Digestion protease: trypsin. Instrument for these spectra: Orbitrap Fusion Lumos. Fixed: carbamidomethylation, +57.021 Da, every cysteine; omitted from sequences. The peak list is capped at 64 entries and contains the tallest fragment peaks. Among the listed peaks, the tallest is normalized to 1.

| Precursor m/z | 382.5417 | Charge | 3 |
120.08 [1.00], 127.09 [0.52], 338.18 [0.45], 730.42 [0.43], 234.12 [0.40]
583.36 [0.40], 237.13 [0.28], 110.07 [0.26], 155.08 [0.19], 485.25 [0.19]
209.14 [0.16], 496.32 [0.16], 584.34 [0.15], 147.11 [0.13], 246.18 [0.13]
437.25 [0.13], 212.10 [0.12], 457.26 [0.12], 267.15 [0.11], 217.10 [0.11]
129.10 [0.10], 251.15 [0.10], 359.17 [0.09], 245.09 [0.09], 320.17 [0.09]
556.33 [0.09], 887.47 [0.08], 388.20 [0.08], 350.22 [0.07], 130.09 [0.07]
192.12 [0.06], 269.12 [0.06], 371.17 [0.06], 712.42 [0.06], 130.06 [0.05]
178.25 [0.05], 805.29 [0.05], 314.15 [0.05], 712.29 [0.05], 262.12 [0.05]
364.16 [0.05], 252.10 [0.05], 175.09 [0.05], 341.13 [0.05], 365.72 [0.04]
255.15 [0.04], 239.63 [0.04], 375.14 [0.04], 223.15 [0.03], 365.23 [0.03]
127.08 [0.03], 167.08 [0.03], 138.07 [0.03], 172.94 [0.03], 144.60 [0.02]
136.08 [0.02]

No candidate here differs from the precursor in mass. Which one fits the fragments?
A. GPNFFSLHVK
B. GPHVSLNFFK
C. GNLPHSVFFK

Option: A; peptide: GPNFFSLHVK.

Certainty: 99%
Ions assigned: 110.07 imm(H), 120.08 imm(F), 127.09 a2, 129.10 y1-H2O, 130.09 y1-NH3, 147.11 y1, 155.08 b2, 192.12 y3 2+, 209.14 int. HV-CO, 212.10 int. PN, 223.15 int. LH-CO, 234.12 int. NF-CO, 237.13 int. HV, 246.18 y2, 251.15 int. LH, 252.10 b3-NH3, 262.12 int. NF, 269.12 b3, 320.17 int. SLH-H2O, 338.18 int. SLH, 350.22 int. LHV, 359.17 int. PNF, 365.23 y3-H2O, 365.72 y6 2+, 437.25 int. SLHV, 485.25 int. FSLH, 496.32 y4, 583.36 y5, 712.42 y6-H2O, 730.42 y6